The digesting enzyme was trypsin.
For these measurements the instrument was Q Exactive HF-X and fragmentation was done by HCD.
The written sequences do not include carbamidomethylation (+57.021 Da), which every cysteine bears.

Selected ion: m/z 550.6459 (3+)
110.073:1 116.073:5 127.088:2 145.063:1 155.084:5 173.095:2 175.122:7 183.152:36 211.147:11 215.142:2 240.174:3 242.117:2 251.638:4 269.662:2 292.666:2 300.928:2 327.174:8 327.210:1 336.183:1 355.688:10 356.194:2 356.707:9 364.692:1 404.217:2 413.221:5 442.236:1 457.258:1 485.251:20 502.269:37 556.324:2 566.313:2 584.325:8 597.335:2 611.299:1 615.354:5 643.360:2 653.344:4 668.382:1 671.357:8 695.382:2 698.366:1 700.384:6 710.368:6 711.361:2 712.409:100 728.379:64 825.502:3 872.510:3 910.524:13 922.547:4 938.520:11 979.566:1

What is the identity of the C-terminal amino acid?
Arginine (R)

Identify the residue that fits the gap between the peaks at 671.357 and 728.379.
The step is 57.022; glycine (G) has residue mass 57.021 and matches it.

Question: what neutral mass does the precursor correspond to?
1648.916 Da, where the mass equals 3 times (m/z − 1.00728).

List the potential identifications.
RAGAEVSGPIPLPTER (99%)

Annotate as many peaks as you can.
127.088 [int(GP-CO)] | 145.063 [int(SG)] | 155.084 [int(GP)] | 175.122 [y1+] | 183.152 [int(PI-CO)] | 211.147 [int(PI)] | 242.117 [int(SGP)] | 251.638 [y4++] | 292.666 [b6++] | 327.174 [b7-H2O++] | 336.183 [b7++] | 355.688 [b8-H2O++] | 356.707 [y6++] | 364.692 [b8++] | 404.217 [b9-H2O++] | 413.221 [b9++] | 457.258 [a5+] | 485.251 [b5+] | 502.269 [y4+] | 556.324 [a6+] | 566.313 [b6-H2O+] | 584.325 [b6+] | 615.354 [y5+] | 643.360 [a7+] | 653.344 [b7-H2O+] | 671.357 [b7+] | 695.382 [y6-NH3+] | 700.384 [a8+] | 710.368 [b8-H2O+] | 712.409 [y6+] | 728.379 [b8+] | 825.502 [y7+] | 910.524 [a10+] | 922.547 [y8+] | 938.520 [b10+] | 979.566 [y9+]

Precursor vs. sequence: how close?
Calculated m/z: 550.6372; error: +15.9 ppm.

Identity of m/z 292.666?
The peak at m/z 292.666 is b6++: the first 6 residues (RAGAEV), charge 2+.